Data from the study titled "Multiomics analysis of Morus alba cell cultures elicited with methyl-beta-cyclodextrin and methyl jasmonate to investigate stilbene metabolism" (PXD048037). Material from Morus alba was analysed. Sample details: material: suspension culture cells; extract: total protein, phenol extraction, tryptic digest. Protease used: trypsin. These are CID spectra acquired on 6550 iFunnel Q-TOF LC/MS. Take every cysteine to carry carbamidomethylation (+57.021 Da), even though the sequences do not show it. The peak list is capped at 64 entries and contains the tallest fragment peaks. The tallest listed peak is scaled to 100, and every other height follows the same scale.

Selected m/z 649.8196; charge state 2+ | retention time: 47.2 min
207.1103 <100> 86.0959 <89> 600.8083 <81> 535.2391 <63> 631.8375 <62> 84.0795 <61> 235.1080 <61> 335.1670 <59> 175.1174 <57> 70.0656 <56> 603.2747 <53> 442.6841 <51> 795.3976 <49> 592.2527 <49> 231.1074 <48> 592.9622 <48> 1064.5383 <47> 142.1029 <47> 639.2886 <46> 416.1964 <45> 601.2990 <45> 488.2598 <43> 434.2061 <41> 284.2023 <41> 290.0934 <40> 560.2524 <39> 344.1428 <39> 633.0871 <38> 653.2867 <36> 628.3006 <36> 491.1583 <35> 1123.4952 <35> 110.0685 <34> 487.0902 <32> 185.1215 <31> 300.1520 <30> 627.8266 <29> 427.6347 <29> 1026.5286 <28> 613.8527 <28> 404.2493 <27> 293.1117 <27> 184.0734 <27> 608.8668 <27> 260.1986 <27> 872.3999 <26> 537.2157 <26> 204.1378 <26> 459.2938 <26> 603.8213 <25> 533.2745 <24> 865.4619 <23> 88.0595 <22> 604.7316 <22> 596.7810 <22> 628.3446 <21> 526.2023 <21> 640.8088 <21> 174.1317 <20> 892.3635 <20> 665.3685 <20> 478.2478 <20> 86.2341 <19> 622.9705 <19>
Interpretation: SFGAAVIYNNDK, 90%
Mods: none
Calculated monoisotopic mass: 1297.6303 Da
Mass error: -4.3 ppm
Intensity explained: 22%
Bond coverage: 4 of 11
Neutral mass: 1297.625 Da
Residues the ladder does not order: S1-F2, G3-A5, Y8-K12
Ions assigned: {"207.1103": "a2", "86.0959": "L/I immonium", "84.0795": "K-NH3 immonium", "235.1080": "b2", "1064.5383": "y10", "416.1964": "b5-H2O", "434.2061": "b5", "653.2867": "y5", "533.2745": "b6", "628.3446": "b7-H2O", "640.8088": "precursor-H2O^2"}